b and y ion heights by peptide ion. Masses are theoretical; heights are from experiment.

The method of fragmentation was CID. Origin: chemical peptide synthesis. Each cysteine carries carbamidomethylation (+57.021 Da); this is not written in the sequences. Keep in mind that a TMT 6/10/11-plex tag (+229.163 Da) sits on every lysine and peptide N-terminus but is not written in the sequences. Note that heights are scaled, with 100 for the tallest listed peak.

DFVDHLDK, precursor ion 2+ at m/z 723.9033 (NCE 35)
pk 1102.609 18 = y7, pk 1071.531 59 = b7, pk 956.504 18 = b6, pk 955.541 11 = y6, pk 856.473 26 = y5, pk 843.420 20 = b5, pk 741.446 100 = y4, pk 706.361 98 = b4,
pk 604.387 20 = y3, pk 591.334 24 = b3, pk 551.808 4 = y7^2, pk 536.269 1 = b7^2, pk 492.266 33 = b2, pk 491.303 26 = y2, pk 428.740 1 = y5^2, pk 376.276 82 = y1,
pk 345.197 28 = b1

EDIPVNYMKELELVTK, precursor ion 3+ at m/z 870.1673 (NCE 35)
pk 1548.850 2 = b9, pk 1417.903 3 = y8, pk 1191.592 7 = b8, pk 1125.645 16 = y15^2, pk 1117.113 7 = b15^2, pk 1068.131 56 = y14^2, pk 1066.589 36 = b14^2, pk 1060.551 20 = b7,
pk 1017.055 46 = b13^2, pk 1011.589 100 = y13^2, pk 963.063 7 = y12^2, pk 960.513 64 = b12^2, pk 931.603 17 = y6, pk 913.529 15 = y11^2, pk 897.488 10 = b6, pk 895.992 25 = b11^2,
pk 856.507 5 = y10^2, pk 839.450 39 = b10^2, pk 818.518 25 = y5, pk 783.445 7 = b5, pk 774.975 20 = y9^2, pk 709.455 8 = y8^2, pk 689.476 27 = y4, pk 684.377 3 = b4,
pk 587.324 32 = b3, pk 576.392 19 = y3, pk 477.323 25 = y2, pk 474.240 91 = b2, pk 376.276 13 = y1, pk 359.213 10 = b1

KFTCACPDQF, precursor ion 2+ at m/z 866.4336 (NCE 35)
pk 1438.722 3 = b8, pk 1226.643 23 = b6, pk 1066.612 9 = b5, pk 995.575 3 = b4, pk 835.544 6 = b3, pk 783.894 58 = b9^2, pk 734.497 3 = b2, pk 719.865 100 = b8^2,
pk 666.255 3 = y5, pk 662.351 1 = b7^2, pk 613.825 23 = b6^2, pk 587.428 5 = b1, pk 533.810 3 = b5^2, pk 506.225 7 = y4